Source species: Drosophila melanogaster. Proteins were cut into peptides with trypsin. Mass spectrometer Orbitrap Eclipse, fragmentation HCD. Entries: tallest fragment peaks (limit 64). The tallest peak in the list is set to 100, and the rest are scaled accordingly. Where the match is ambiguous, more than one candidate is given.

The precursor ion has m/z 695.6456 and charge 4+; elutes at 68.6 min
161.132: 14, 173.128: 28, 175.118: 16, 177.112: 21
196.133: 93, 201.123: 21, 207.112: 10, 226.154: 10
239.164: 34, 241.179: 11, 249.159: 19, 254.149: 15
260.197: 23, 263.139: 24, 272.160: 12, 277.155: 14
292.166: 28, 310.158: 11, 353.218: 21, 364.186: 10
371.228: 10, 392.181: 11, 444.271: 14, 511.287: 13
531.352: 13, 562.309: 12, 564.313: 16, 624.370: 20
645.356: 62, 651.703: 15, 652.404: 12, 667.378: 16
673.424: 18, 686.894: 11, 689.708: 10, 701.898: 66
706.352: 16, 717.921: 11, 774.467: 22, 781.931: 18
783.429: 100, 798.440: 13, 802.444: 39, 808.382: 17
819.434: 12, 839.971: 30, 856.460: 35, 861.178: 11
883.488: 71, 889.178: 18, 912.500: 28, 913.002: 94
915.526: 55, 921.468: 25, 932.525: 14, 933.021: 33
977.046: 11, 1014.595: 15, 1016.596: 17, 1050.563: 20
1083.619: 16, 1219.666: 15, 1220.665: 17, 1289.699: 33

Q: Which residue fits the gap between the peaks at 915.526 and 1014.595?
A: A gap of 99.069 fits valine (V), residue mass 99.068.

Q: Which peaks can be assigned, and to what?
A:
m/z 783.429: y_15 2+
m/z 883.488: y_17 2+
m/z 701.898: y_14 2+
m/z 645.356: y_13 2+
m/z 915.526: b_9
m/z 802.444: b_8
m/z 933.021: y_18 2+
m/z 1289.699: y_13
m/z 839.971: y_16 2+
m/z 173.128: internal-SL-CO
m/z 292.166: b_2
m/z 260.197: y_2
m/z 774.467: y_8
m/z 201.123: internal-SL
m/z 353.218: internal-PGVV
m/z 249.159: internal-LY-CO
m/z 673.424: y_7
m/z 1083.619: b_11-H2O
m/z 1014.595: b_10
m/z 254.149: internal-PGV
m/z 277.155: internal-LY
m/z 511.287: internal-PGVVSA
m/z 531.352: y_5
m/z 272.160: internal-SAL
m/z 364.186: internal-SLY
m/z 226.154: internal-KP
m/z 371.228: internal-VSAL

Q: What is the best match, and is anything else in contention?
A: YKPGVVSALVSLYLGTDNKTAASALLK (high, 99%)
Apparently also in the isolation window: MKLDYVLGLKIEDFLER, charge 3, m/z 694.72; its peaks: y_1 175.118, y_4 564.313, y_6 808.382, y_7 921.468, y_10 1219.666